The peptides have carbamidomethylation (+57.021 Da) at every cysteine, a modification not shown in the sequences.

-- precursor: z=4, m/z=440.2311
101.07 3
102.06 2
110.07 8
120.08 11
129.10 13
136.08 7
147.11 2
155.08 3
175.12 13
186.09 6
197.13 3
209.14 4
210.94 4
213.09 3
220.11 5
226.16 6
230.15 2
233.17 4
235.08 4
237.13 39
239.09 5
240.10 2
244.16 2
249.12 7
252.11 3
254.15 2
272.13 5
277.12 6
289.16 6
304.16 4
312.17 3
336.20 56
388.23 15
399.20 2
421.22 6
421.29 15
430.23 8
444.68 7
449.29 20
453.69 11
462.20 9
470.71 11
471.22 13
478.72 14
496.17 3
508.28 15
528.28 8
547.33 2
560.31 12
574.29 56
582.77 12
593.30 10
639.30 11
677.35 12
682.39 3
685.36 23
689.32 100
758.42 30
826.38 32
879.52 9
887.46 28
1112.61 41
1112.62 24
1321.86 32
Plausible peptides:
1. VHVIQQINHDGEVNR: secure
Matched intensity: 50% | Protein: Histone-binding protein RBBP4-like N-terminal domain-containing protein (CHLRE_12g523200v5, A8J5R1) | Protein positions: 116-130 | Observed mass: 1756.895 Da | Stretches of unproven order: V1-H2, Q5-I7, G11-E12
Peaks accounted for:
imm(Q): 101.07
imm(E): 102.06
imm(H): 110.07
y1+: 175.12
a2+: 209.14
b2+: 237.13
int(NH): 252.11
y2-NH3+: 272.13
y2+: 289.16
b3+: 336.20
y3+: 388.23
a4+: 421.29
b4+: 449.29
y8-NH3++: 462.20
y8++: 470.71
y8++ isotope: 471.22
y5+: 574.29
y10-NH3++: 582.77
y6+: 689.32
y7+: 826.38

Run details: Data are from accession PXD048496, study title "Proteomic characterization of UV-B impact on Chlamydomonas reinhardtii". Sampled organism(s): Chlamydomonas reinhardtii. Experimental condition: material: cells, membrane-enriched pellet; treatment: control (UV-B blocked); time: 16 h; medium: High Salt Medium. enzyme=trypsin. Data acquired on Q Exactive HF.